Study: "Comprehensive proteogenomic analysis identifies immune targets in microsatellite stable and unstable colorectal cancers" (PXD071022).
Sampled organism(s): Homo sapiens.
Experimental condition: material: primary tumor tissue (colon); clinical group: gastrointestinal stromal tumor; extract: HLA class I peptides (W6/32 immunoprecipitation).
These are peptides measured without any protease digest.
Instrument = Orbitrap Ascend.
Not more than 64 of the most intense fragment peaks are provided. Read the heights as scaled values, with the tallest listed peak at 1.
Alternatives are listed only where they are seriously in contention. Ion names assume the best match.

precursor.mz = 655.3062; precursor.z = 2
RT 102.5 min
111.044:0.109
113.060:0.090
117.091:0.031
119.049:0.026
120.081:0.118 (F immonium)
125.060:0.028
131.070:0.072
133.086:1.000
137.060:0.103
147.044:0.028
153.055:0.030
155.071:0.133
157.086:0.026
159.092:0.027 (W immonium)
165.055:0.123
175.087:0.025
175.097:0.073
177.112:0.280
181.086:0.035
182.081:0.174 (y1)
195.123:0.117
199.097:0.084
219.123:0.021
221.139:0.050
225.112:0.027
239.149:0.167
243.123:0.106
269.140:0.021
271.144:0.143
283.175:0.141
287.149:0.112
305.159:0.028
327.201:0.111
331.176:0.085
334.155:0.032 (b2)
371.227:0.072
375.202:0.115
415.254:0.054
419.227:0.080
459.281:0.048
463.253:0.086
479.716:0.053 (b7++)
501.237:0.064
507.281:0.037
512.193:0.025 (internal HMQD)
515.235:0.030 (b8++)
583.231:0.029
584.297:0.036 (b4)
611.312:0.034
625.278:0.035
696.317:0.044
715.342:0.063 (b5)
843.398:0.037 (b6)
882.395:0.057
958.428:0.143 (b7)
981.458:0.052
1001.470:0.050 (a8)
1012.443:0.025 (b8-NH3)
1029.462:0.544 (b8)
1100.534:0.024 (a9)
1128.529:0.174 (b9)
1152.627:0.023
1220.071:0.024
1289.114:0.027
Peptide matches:
  FWIHMQDAVY - 99%
Molecular formula: C63H84N14O15S; Calculated monoisotopic mass: 1308.5961 Da; Cleavages seen: 7 of 9; Stretches of unproven order: F1-W2, I3-H4